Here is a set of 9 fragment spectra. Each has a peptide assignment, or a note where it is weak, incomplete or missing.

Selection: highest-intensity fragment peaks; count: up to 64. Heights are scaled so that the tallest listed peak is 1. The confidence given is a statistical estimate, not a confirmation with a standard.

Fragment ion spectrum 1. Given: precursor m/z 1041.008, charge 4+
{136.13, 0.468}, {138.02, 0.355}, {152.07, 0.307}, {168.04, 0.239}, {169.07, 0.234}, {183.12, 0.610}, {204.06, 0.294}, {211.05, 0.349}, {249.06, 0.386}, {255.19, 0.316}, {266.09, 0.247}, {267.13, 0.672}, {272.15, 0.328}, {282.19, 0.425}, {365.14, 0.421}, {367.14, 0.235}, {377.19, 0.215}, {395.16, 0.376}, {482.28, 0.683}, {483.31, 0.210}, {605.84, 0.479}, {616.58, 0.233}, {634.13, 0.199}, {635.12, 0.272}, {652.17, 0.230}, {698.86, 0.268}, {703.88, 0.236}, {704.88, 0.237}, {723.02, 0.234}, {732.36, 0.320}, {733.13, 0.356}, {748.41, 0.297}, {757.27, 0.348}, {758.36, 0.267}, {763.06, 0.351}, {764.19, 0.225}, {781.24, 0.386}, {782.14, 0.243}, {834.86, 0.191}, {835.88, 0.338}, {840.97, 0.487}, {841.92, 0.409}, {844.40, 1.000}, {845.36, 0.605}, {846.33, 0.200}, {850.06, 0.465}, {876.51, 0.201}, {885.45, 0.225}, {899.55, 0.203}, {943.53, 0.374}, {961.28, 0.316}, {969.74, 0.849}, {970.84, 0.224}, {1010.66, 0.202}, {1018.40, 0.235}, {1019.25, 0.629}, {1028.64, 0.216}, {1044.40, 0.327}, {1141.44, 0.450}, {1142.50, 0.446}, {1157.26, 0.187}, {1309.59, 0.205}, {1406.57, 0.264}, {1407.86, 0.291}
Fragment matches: nothing assigned
Suggested sequence: unassigned

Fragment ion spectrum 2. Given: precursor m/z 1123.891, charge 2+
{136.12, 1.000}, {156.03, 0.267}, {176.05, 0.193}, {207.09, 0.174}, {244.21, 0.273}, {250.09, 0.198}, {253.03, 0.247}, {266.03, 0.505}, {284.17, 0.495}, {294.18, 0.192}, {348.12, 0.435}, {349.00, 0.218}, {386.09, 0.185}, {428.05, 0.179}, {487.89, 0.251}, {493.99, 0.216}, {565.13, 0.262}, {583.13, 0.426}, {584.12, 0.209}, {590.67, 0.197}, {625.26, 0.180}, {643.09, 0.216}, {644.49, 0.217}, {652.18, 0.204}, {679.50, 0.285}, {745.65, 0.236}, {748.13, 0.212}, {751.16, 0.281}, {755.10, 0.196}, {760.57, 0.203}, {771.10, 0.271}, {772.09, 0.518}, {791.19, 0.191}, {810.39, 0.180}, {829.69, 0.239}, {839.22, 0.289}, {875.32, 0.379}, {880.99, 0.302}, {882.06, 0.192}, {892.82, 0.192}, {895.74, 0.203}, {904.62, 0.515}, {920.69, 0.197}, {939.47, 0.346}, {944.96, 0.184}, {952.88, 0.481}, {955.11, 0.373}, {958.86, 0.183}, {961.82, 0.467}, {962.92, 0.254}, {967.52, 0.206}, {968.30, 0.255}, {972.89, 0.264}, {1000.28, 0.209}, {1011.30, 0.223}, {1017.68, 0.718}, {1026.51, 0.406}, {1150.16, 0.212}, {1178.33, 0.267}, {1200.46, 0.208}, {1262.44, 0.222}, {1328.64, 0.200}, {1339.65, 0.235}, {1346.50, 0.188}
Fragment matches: 284.17 = y2, 771.10 = y6, 944.96 = y15 2+, 244.21 = b2, 583.13 = b5, 266.03 = y2-H2O, 625.26 = y5-NH3, 1328.64 = y11-H3PO4, 428.05 = b4-H2O, 565.13 = b5-H2O, 652.18 = b6-H3PO4, 967.52 = b9-H3PO4, 584.12 = b5 isotope
Suggested sequence: KDDSHS(+79.97)AEDS(+79.97)EDEKDDHK
Confidence: 65%
Runners-up: KDDS(+79.97)HS(+79.97)AEDSEDEKDDHK (prob. 20%); KDDS(+79.97)HSAEDS(+79.97)EDEKDDHK (prob. 15%)
The site of the modification is ambiguous.

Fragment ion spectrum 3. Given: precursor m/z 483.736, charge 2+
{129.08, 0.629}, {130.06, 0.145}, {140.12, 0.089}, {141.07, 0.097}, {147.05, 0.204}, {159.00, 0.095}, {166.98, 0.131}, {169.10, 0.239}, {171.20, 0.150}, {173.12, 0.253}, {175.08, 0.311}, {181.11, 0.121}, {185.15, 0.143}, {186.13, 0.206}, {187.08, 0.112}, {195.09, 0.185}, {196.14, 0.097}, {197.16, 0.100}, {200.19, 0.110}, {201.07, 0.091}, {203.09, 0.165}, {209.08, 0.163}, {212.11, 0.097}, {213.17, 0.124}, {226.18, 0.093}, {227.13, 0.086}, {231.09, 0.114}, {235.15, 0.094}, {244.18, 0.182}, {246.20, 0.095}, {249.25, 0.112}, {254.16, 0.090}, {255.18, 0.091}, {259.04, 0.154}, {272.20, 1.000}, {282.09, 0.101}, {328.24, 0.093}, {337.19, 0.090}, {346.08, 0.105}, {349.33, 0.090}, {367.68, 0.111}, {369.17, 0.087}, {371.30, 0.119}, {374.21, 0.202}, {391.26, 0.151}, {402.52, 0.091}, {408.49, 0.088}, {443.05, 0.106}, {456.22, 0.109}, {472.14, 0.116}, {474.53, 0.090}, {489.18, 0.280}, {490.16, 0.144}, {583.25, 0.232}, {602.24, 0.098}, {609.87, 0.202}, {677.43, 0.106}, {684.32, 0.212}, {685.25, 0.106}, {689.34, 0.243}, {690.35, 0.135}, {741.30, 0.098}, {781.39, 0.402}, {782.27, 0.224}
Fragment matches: nothing assigned
Suggested sequence: unidentified

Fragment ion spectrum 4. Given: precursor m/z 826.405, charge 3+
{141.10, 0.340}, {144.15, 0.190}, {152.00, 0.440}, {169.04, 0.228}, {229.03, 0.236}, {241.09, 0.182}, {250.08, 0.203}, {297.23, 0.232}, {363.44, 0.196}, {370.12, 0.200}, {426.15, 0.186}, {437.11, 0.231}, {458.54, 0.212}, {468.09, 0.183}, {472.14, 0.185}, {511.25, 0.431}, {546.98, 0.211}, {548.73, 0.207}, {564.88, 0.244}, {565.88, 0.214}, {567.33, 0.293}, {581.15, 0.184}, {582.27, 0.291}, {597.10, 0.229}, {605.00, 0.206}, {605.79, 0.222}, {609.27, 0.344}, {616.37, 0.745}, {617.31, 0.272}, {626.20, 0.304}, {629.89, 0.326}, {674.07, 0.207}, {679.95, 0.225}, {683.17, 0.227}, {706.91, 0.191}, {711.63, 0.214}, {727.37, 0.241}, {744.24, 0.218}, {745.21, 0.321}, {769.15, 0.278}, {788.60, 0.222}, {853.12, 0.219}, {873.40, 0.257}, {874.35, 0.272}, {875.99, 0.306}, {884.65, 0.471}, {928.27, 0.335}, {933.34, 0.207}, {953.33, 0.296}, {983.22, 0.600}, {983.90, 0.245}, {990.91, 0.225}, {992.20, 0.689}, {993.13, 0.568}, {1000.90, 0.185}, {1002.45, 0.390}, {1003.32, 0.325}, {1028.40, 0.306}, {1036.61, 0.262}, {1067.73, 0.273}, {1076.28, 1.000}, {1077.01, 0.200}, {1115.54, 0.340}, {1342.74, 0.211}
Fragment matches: 472.14 = y4, 616.37 = y6, 744.24 = y7, 873.40 = y8, 437.11 = y8 2+, 1002.45 = y9, 1115.54 = y10, 1342.74 = y12, 933.34 = y16 2+, 1077.01 = y19 2+, 229.03 = b2, 683.17 = b7, 884.65 = y16-H3PO4 2+, 928.27 = y17-H3PO4 2+, 992.20 = y18-H3PO4 2+, 727.37 = y7-NH3 or y13-H2O 2+, 617.31 = y6 isotope
Suggested sequence: LDPAQSAS(+79.97)RENLLEEQGSIALR
Confidence: 90%
Runners-up: LDPAQS(+79.97)ASRENLLEEQGSIALR (prob. 10%)
The site of the modification is ambiguous.

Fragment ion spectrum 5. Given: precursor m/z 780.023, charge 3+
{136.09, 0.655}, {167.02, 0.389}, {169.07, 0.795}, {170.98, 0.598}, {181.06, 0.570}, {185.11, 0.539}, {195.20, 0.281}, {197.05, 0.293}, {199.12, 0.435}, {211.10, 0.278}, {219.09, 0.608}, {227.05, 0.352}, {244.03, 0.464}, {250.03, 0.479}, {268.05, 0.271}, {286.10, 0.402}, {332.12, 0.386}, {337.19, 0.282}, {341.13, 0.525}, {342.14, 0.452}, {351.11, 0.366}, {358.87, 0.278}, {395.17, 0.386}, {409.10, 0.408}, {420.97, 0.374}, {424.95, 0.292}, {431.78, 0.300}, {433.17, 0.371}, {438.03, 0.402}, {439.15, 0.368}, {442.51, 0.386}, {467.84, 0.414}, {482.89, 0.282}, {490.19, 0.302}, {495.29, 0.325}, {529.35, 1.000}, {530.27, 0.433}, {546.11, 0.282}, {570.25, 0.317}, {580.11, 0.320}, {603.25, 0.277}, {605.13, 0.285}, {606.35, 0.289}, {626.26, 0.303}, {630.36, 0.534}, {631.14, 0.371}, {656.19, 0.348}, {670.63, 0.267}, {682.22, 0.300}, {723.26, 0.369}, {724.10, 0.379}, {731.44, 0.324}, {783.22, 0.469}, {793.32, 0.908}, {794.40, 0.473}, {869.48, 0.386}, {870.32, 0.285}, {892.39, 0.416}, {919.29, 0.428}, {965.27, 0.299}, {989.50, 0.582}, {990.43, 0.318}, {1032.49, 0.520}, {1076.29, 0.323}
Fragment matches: nothing assigned
Suggested sequence: not identified

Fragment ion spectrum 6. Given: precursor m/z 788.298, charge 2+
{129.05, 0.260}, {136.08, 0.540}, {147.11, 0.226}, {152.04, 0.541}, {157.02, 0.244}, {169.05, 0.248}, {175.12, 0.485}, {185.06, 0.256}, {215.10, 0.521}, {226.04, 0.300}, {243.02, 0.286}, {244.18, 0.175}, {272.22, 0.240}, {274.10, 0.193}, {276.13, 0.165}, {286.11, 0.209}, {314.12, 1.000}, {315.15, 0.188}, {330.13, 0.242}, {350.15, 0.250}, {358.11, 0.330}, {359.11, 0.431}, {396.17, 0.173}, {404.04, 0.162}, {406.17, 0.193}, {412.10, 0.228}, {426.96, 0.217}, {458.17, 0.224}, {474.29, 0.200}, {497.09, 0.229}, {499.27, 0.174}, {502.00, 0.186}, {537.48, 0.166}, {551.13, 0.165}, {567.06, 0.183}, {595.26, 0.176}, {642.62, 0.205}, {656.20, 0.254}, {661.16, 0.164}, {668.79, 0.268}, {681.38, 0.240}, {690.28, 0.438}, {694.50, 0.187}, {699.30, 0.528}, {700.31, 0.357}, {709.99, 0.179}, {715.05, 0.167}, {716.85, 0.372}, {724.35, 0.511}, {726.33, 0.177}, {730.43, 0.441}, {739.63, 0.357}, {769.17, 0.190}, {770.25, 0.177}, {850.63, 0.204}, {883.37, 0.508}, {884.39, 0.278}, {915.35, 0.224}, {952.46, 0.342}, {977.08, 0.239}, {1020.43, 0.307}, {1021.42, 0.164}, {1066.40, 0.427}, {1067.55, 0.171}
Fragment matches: 175.12 = y1, 272.22 = y2, 359.11 = y3, 474.29 = y4, 699.30 = y6, 350.15 = y6 2+, 883.37 = y8, 412.10 = b3, 157.02 = y1-H2O, 681.38 = y6-H2O, 952.46 = y9-H3PO4, 1066.40 = y10-H3PO4, 314.12 = b3-H3PO4, 595.26 = b5-H3PO4, 656.20 = y11 2+ or y12-H3PO4 2+, 739.63 = prec-H3PO4 2+, 884.39 = y8 isotope, 1067.55 = y10-H3PO4 isotope
Suggested sequence: S(+79.97)PFNS(+79.97)PSPQDSPR
Confidence: 95%

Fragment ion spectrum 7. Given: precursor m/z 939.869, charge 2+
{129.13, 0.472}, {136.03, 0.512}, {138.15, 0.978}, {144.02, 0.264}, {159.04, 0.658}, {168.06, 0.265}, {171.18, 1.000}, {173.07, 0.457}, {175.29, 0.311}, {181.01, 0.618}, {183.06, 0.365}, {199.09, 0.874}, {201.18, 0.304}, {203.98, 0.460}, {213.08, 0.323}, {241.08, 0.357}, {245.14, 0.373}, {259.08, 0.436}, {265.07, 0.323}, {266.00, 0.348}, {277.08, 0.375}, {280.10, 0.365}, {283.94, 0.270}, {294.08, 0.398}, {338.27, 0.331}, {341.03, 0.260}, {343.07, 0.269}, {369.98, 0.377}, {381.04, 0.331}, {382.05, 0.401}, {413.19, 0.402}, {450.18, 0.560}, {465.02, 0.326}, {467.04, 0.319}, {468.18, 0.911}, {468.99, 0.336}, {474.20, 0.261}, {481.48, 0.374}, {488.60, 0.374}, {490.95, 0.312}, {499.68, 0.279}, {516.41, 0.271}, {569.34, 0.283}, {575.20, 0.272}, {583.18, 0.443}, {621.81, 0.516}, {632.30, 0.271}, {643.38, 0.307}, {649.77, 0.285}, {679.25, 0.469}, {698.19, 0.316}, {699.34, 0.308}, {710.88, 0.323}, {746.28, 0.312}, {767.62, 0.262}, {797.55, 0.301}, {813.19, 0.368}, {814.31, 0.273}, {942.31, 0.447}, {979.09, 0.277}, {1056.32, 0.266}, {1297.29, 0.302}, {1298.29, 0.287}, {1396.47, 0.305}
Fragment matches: 294.08 = y2, 381.04 = y3, 468.18 = y4, 583.18 = y5, 698.19 = y6, 813.19 = y7, 942.31 = y8, 1056.32 = y9, 283.94 = b3, 465.02 = b4, 679.25 = b6, 159.04 = a2, 468.99 = y4 isotope
Suggested sequence: SVPT(+79.97)VDSGNEDDDSSFK
Confidence: 40%
Runners-up: SVPTVDS(+79.97)GNEDDDSSFK (prob. 40%); S(+79.97)VPTVDSGNEDDDSSFK (prob. 20%)
The site of the modification is ambiguous.

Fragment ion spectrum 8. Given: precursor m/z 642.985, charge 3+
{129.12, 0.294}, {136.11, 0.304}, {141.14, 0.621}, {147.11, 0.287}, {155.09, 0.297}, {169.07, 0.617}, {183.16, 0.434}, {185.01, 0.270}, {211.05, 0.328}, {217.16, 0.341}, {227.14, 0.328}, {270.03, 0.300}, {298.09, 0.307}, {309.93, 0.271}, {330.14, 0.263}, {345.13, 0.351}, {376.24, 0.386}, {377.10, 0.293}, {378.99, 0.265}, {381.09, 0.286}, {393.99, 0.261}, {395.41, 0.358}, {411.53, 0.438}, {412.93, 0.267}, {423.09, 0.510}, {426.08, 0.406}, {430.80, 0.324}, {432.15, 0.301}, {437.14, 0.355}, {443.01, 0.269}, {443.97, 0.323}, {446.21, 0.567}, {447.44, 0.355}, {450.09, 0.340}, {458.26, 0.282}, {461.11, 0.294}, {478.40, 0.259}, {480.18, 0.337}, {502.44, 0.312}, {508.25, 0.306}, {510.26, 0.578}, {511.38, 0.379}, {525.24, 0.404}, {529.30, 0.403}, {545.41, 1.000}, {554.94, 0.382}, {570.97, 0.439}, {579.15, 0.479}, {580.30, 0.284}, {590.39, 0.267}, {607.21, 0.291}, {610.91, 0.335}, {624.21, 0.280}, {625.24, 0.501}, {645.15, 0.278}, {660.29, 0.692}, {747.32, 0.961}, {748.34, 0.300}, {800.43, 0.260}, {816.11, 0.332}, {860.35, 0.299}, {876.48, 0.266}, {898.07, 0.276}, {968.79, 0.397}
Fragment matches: nothing assigned
Suggested sequence: not identified

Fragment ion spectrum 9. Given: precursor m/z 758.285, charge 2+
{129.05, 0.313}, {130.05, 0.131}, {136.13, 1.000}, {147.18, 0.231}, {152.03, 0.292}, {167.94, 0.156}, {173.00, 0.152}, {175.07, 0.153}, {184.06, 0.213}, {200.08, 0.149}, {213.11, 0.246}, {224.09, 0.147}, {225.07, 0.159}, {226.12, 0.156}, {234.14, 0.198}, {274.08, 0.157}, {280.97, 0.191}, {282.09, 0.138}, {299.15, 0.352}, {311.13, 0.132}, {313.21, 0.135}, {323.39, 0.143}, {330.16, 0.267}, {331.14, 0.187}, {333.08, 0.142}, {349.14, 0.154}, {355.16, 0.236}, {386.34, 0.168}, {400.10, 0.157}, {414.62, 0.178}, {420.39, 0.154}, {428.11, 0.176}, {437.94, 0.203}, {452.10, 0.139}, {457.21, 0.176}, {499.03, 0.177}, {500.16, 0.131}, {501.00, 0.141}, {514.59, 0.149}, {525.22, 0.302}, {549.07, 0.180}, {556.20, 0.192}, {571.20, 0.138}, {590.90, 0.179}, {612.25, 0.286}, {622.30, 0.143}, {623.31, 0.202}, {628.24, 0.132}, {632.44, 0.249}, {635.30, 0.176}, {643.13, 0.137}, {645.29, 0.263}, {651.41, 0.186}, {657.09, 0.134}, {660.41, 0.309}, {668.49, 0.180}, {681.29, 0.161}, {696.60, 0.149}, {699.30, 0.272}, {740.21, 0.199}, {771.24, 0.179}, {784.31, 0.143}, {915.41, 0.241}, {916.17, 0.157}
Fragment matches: 147.18 = y1, 234.14 = y2, 525.22 = y5, 612.25 = y6, 699.30 = y7, 414.62 = y8 2+, 915.41 = y9, 173.00 = b2, 129.05 = y1-H2O, 681.29 = y7-H2O, 299.15 = b4-H3PO4
Suggested sequence: ATS(+79.97)GGM(+15.99)SESSSGFSK
Confidence: 85%
Runners-up: ATSGGM(+15.99)S(+79.97)ESSSGFSK (prob. 5%)
The site of the modification is ambiguous.

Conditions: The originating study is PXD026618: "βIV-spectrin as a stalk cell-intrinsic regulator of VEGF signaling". Species of origin: Mus musculus. Recorded on Orbitrap Fusion Lumos. Low-resolution MS/MS; allow 0.5 m/z on fragment masses.